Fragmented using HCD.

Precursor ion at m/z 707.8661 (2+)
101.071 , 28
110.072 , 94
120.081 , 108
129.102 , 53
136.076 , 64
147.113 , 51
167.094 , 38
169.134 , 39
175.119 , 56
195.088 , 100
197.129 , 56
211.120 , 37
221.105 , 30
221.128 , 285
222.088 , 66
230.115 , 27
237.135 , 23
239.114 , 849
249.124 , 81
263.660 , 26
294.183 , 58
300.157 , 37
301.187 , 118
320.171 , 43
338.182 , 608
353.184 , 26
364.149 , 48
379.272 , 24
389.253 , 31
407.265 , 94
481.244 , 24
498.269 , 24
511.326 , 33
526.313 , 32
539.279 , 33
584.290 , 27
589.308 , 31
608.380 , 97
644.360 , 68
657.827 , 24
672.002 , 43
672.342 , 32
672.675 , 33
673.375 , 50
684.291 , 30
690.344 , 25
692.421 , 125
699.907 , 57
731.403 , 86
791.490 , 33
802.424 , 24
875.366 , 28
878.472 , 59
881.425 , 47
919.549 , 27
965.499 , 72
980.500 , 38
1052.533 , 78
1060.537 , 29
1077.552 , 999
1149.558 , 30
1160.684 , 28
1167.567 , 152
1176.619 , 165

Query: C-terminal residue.
Arginine, written R.

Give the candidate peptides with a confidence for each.
THVPVC[Carbamidomethyl]VLGNYR
Probability correct: 0.99

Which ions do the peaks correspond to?
175.119 y1 | 881.425 y7 | 980.500 y8 | 1176.619 y10 | 239.114 b2 | 338.182 b3 | 1077.552 b10 | 539.279 b10²⁺ | 221.105 b2-H2O | 320.171 b3-H2O | 211.120 a2 | 169.134 int. VP-CO | 197.129 int. VP | 237.135 int. HV | 110.072 immonium H | 136.076 immonium Y

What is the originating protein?
Rab-like protein 6 (RABL6, Q3YEC7), residues 167 to 178.

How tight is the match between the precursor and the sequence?
A theoretical m/z of 707.8666 puts the error at -0.7 ppm.

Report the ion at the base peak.
m/z 1077.552 is due to b10, that is, the first 10 residues (THVPVCVLGN), charge 1+.

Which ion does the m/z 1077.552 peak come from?
m/z: 1077.552 | Ion: b10 | Description: the first 10 residues (THVPVCVLGN), charge 1+